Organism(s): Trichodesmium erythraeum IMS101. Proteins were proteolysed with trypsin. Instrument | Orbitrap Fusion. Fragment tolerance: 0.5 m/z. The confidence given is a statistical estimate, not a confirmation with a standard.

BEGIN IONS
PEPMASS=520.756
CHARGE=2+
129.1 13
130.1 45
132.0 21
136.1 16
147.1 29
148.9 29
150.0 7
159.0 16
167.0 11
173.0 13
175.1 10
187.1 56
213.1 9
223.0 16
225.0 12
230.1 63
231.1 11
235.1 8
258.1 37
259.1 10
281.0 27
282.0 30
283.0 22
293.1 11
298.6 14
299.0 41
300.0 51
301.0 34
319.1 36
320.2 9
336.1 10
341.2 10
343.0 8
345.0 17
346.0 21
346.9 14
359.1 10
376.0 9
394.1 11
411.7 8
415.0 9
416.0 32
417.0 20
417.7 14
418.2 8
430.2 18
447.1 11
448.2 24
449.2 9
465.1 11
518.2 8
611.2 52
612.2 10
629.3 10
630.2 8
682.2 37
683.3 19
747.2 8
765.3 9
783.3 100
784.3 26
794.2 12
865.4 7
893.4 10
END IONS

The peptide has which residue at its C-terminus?
K = lysine.

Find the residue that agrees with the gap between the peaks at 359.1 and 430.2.
The gap amounts to 71.1; the matching residue is alanine (A) at residue mass 71.0.

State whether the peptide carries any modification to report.
No modifications to list.

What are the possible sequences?
AWTAYETAK
Probability: 99%

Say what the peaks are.
- y1, 147.1
- y3, 319.1
- y4, 448.2
- y5, 611.2
- y6, 682.2
- y7, 783.3
- b2, 258.1
- b3, 359.1
- b4, 430.2
- y7-H2O, 765.3
- b3-H2O, 341.2
- a2, 230.1
- immonium Y, 136.1
- immonium W, 159.0
- y4 iso1, 449.2
- y5 iso1, 612.2
- y6 iso1, 683.3
- y7 iso1, 784.3

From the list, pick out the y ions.
y1, y3, y4, y5, y6 and y7.

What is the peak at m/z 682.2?
For m/z 682.2, the assignment is y6: the last 6 residues (AYETAK), charge 1+.

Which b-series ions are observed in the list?
b2, b3 and b4.

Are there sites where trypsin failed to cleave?
No site was missed.